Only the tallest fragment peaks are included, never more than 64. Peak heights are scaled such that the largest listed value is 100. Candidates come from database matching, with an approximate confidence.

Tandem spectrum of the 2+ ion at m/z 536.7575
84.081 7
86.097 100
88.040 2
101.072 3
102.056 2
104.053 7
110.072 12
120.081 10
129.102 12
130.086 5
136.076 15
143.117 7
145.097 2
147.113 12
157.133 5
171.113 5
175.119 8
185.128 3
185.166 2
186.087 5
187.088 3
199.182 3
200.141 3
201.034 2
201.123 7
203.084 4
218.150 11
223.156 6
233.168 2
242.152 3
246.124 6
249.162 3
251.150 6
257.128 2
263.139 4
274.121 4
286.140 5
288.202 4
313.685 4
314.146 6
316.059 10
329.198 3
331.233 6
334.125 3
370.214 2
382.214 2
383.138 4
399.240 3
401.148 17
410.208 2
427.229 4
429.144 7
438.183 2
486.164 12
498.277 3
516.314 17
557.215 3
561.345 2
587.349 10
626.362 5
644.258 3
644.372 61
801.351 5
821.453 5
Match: C(+39.99)GDIGAGQIAK
Estimated confidence: likely, 75%
Observed mass: 1071.500 Da
Fragment assignments: immonium K-NH3 at 84.081, immonium L/I at 86.097, immonium D at 88.040, immonium Q at 101.072, y1-H2O at 129.102, y1-NH3 at 130.086, int IG-CO at 143.117, y1 at 147.113, int IA-CO at 157.133, int IG at 171.113, int IA at 185.128, int GQ at 186.087, y2-H2O at 200.141, b2 at 201.034, y2-NH3 at 201.123, y2 at 218.150, int GDI at 286.140, int GAGQ at 314.146, b3 at 316.059, y3 at 331.233, a4 at 401.148, b4 at 429.144, b5 at 486.164, y5 at 516.314, y6 at 587.349, y7 at 644.372

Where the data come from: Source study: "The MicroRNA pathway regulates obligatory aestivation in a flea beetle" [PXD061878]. Sample source (organism): Psylliodes chrysocephalus. Sample details: material: whole body, adult females (pool of 4). The proteins had been digested by trypsin. Peptides were fragmented with HCD and the spectra were recorded on Q Exactive.